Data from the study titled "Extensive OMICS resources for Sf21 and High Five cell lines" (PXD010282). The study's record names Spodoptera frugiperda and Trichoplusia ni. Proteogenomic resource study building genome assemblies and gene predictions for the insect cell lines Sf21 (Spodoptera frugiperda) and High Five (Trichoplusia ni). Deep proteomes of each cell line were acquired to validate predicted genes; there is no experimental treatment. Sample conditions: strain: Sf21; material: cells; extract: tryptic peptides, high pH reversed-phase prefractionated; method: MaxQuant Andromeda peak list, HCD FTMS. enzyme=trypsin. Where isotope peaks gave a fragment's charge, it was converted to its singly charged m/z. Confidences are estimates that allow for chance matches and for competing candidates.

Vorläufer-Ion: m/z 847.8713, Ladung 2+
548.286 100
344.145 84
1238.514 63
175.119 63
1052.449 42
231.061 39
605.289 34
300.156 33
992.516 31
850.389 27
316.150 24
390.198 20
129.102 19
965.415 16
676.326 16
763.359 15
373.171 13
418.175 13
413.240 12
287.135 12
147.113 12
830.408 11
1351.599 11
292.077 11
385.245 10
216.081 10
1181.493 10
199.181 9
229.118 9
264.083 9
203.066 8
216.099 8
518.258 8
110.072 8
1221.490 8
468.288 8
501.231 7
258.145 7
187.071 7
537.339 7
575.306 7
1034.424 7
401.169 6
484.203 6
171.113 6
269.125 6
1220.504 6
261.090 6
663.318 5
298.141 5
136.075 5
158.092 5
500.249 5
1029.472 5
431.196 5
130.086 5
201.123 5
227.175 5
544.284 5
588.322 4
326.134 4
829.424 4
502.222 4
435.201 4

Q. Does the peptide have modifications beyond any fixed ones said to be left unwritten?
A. No modifications to list.

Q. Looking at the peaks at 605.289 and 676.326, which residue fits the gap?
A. Subtraction gives 71.037, which matches the residue mass of alanine (A) (71.037).

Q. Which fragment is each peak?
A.
  147.113 y1 +K
  390.198 y3 +NE
  518.258 y4 +Q
  605.289 y5 +S
  676.326 y6 +A
  763.359 y7 +S
  850.389 y8 +S
  965.415 y9 +D
  1052.449 y10 +S
  1181.493 y11 +E
  1238.514 y12 +G
  1351.599 y13 +L
  231.061 b2 +DD
  344.145 b3 +L
  129.102 y1-H2O
  130.086 y1-NH3
  258.145 y2-H2O
  373.171 y3-NH3
  500.249 y4-H2O
  501.231 y4-NH3
  1220.504 y12-H2O
  1221.490 y12-NH3
  326.134 b3-H2O
  203.066 a2
  316.150 a3
  171.113 LG internal
  187.071 GE internal
  199.181 LL-CO internal
  201.123 DL-CO internal
  216.099 SQ internal
  227.175 LL internal
  229.118 DL internal
  269.125 ASQ-H2O internal
  287.135 ASQ internal
  300.156 LGE internal
  413.240 LLGE internal

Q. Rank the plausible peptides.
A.
1. DDLLGESDSSASQNEK (almost certain, 99%)

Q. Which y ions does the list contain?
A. y1, y3, y4, y5, y6, y7, y8, y9, y10, y11, y12 and y13.

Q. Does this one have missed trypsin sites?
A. Count: 0.

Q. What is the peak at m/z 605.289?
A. The peak at m/z 605.289 is y5: the last 5 residues (SQNEK), charge 1+.